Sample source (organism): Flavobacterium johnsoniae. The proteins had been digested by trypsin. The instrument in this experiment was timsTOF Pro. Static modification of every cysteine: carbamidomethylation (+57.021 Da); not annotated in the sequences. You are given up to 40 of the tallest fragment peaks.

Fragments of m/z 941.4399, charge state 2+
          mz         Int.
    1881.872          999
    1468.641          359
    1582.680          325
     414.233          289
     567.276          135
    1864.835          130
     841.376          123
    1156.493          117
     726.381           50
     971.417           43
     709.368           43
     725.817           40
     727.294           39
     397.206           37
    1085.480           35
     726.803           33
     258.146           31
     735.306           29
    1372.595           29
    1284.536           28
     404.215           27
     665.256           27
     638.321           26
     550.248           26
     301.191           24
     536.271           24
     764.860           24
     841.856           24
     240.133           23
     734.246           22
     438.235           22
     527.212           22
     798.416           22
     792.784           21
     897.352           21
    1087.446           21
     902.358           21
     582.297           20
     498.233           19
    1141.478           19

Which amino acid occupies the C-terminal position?
That is lysine (K).

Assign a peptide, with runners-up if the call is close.
TVVNPSQANDMSAYQEK
Confidence in the match: 99%

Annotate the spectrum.
  404.215 y3
  567.276 y4
  638.321 y5
  971.417 y8
  1156.493 y10
  1284.536 y11
  1468.641 y13
  1582.680 y14
  841.376 y15++
  414.233 b4
  726.381 b7
  258.146 y2-H2O
  550.248 y4-NH3
  725.817 y13-H2O++
  397.206 b4-NH3
  1881.872 parent
  498.233 internal-PSQAN

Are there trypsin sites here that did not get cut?
Zero.

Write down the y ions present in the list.
y3, y4, y5, y8, y10, y11, y13, y14 and y15.

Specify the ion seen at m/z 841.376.
At m/z 841.376: y15++, corresponding to the last 15 residues (VNPSQANDMSAYQEK), charge 2+.